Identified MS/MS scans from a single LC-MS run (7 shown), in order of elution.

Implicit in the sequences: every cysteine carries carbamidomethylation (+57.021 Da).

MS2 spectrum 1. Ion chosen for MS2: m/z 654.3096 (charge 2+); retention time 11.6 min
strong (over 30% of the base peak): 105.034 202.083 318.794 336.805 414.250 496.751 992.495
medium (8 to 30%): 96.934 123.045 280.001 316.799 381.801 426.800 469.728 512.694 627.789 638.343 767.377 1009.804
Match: SNNPQESHPAAR [probable]
Intensity explained: 46%
Peaks accounted for: 414.250 (y4), 638.343 (y6), 767.377 (y7), 992.495 (y9), 496.751 (y9++), 202.083 (b2)

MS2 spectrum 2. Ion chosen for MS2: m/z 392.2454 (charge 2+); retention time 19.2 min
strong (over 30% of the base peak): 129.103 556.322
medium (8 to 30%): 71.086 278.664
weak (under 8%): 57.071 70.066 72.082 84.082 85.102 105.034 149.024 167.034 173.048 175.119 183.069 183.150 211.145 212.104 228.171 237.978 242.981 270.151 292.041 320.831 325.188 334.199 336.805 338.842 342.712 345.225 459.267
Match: VKPNLGR [secure]
Intensity explained: 39%
Peaks accounted for: 175.119 (y1), 345.225 (y3), 459.267 (y4), 556.322 (y5), 278.664 (y5++), 342.712 (y6++), 228.171 (b2), 270.151 (y5-NH3++), 334.199 (y6-NH3++), 211.145 (b2-NH3), 325.188 (PNL internal), 70.066 (imm(P)), 72.082 (imm(V)), 84.082 (imm(K-NH3))

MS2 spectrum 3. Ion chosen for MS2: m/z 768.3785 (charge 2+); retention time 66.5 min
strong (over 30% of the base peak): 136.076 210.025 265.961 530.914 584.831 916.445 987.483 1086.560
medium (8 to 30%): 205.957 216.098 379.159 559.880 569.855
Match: NTYAVAYTYEGKR [probable]
Intensity explained: 51%
Peaks accounted for: 916.445 (y7), 987.483 (y8), 1086.560 (y9), 216.098 (b2), 379.159 (b3), 136.076 (imm(Y))

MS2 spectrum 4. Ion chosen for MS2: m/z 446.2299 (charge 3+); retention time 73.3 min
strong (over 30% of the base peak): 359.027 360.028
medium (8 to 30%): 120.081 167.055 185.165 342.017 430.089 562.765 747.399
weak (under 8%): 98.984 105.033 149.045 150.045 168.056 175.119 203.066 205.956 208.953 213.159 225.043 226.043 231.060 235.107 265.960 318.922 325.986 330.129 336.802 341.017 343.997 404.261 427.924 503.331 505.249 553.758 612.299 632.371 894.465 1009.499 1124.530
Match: IVDDFDEVTKR [secure]
Intensity explained: 32%
Peaks accounted for: 175.119 (y1), 404.261 (y3), 503.331 (y4), 632.371 (y5), 747.399 (y6), 894.465 (y7), 1009.499 (y8), 505.249 (y8++), 1124.530 (y9), 562.765 (y9++), 612.299 (y10++), 213.159 (b2), 553.758 (y9-H2O++), 185.165 (a2), 330.129 (VDD internal), 120.081 (imm(F))

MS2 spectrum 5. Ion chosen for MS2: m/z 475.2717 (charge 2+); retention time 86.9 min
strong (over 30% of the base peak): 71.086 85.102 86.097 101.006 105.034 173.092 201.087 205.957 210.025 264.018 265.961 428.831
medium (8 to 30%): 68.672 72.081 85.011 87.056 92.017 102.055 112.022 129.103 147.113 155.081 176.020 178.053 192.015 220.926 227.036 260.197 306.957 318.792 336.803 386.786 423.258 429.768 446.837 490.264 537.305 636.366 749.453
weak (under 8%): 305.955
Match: AELVNYLK [secure]
Intensity explained: 32%
Peaks accounted for: 147.113 (y1), 260.197 (y2), 423.258 (y3), 537.305 (y4), 636.366 (y5), 749.453 (y6), 201.087 (b2), 129.103 (y1-H2O), 173.092 (a2), 490.264 (LVNY internal), 72.081 (imm(V)), 86.097 (imm(L/I)), 87.056 (imm(N)), 102.055 (imm(E))

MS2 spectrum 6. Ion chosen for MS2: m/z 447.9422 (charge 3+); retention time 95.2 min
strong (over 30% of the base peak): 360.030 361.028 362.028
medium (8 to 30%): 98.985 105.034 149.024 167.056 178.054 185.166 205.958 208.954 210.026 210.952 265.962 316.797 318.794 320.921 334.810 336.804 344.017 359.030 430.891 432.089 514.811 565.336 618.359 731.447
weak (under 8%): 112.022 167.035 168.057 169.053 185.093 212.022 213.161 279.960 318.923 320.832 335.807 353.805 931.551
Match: VITPSIISDRLK [probable]
Intensity explained: 13%
Peaks accounted for: 618.359 (y5), 731.447 (y6), 514.811 (y9++), 565.336 (y10++), 213.161 (b2), 185.166 (a2)

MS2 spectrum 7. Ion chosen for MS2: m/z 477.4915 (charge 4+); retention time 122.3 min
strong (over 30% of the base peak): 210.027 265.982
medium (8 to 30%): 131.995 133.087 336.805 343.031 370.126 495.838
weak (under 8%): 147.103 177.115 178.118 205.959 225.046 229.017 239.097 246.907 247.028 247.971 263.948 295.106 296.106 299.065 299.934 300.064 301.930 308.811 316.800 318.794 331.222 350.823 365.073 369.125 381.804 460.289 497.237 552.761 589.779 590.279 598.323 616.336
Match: ALKTDSLGQWTEMDRR [probable]
Intensity explained: 4%
Peaks accounted for: 331.222 (y2), 497.237 (y7++), 589.779 (y9++), 616.336 (b6), 598.323 (b6-H2O)

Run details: Species listed for the study: Leishmania tarentolae and Trypanosoma cruzi strain CL Brener. Peptides were generated by digestion with trypsin. Source instrument: Q Exactive.